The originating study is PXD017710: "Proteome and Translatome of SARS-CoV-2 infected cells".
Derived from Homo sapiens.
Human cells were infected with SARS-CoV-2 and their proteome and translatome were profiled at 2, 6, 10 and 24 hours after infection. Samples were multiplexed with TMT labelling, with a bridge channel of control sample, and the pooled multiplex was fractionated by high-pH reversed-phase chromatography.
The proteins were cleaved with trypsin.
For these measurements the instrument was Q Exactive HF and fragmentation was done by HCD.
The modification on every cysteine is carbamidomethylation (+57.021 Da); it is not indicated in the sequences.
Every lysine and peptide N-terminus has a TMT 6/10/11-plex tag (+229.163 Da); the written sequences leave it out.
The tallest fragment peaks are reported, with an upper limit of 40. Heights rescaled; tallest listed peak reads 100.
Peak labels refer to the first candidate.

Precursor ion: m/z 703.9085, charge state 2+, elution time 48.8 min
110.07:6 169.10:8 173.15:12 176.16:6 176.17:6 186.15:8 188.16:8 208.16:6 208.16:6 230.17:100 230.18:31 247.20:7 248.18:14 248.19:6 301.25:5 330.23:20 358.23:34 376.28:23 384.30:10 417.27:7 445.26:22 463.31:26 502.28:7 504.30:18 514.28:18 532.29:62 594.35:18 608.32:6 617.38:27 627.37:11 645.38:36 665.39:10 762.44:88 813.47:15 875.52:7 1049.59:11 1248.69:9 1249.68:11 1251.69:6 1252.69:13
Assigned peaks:
mz,ion
376.28,y(1)
463.31,y(2)
594.35,y(3)
665.39,y(4)
762.44,y(5)
875.52,y(6)
1049.59,y(8)
358.23,b(1)
445.26,b(2)
532.29,b(3)
645.38,b(4)
813.47,b(6)
514.28,b(3)-18
627.37,b(4)-18
330.23,a(1)
417.27,a(2)
504.30,a(3)
617.38,a(4)
169.10,int(PA)
230.17,whole tag
Sequences that fit:
#1 QSSLPAMSK (0.99)
PTMs: only the fixed ones
Chemical formula: C55[13C]8H109N13[15N]2O18S
Precursor error: +1.4 ppm
Intensity explained: 76%
Backbone bonds with an ion: 8 of 8
Species: Homo sapiens
Order not fixed by the main ion series: none